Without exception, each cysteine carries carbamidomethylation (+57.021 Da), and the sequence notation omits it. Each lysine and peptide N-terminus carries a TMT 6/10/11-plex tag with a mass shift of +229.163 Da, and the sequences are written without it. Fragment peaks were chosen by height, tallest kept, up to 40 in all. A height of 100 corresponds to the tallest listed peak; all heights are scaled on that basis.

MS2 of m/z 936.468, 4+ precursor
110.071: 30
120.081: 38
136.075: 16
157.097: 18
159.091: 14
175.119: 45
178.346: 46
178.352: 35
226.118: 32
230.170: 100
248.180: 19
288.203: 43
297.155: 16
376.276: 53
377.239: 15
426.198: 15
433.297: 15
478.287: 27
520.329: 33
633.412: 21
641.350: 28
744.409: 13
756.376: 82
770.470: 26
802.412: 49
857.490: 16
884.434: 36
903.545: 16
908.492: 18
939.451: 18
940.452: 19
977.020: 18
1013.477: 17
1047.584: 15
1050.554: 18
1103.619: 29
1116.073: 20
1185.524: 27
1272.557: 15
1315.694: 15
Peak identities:
y1 +R: 175.119
y2 +L: 288.203
y9: 1103.619
y11 +PD: 1315.694
b1 +F: 377.239
b2 +T: 478.287
b3 +Y: 641.350
b4 +D: 756.376
b5 +Q: 884.434
b6 +E: 1013.477
b8 +GD: 1185.524
b9 +S: 1272.557
Imm-H: 110.071
Imm-F: 120.081
Imm-Y: 136.075
tag ion: 230.170
Proposed peptide: FTYDQEGDSLQMFHTLERPDQAFQIVELR
Est. probability: 90%
Modified residues: only the fixed ones
Formula: C164[13C]4H253N42[15N]O52S
Calculated mass: 3741.8300 Da
Matched intensity: 50%
Bond coverage: 12 of 28
From protein: SUN domain-containing protein 1 (Sun1, Q9D666)
Residues: 861-889

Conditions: The study's record names Homo sapiens and Mus musculus. Conditions of this sample: material: patient-derived xenograft tumor; clinical group: ER-positive breast cancer; fraction: 04. The peptides result from digestion with trypsin. The fragmentation method was HCD, and the measurements were made on LTQ Orbitrap.